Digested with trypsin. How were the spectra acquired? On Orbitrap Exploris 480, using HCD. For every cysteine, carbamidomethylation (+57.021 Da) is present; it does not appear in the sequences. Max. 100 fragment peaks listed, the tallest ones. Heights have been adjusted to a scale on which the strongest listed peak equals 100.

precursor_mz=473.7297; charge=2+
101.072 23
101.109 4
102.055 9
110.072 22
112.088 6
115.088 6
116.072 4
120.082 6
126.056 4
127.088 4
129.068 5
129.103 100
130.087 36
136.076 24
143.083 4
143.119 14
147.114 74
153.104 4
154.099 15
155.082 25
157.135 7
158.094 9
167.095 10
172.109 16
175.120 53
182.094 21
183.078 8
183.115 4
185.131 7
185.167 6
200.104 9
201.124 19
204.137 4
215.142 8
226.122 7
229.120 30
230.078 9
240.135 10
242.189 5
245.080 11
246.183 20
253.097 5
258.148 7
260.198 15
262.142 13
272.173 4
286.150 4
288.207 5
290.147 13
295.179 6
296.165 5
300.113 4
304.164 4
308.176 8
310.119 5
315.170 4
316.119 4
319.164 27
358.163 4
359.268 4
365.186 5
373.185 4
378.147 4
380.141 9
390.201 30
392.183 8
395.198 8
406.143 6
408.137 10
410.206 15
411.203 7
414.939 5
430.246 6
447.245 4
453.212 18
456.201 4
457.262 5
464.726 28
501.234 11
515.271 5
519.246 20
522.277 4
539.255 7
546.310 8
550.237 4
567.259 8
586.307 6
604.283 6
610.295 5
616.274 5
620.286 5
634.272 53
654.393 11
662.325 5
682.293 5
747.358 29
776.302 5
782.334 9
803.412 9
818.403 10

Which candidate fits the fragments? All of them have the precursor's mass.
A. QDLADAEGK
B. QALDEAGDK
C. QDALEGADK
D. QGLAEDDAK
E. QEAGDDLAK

Choice B, QALDEAGDK. The number of matched b and y ions is 4 for A, 9 for B, 5 for C, 2 for D and 2 for E.

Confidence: secure, 99%
Identified fragments: a1 = 101.07; immonium K = 101.11; immonium E = 102.06; y1-18 = 129.10; y1-17 = 130.09; y1 = 147.11; a2 = 172.11; b2-18 = 182.09; b2-17 = 183.08; b2 = 200.10; y2 = 262.14; b3-18 = 295.18; b3-17 = 296.17; y3 = 319.16; int(LDE) = 358.16; y4 = 390.20; b4-18 = 410.21; p-18^2 = 464.73; y5-18 = 501.23; y5 = 519.25; b5-18 = 539.26; y6 = 634.27; y7 = 747.36; b8-18 = 782.33; y8 = 818.40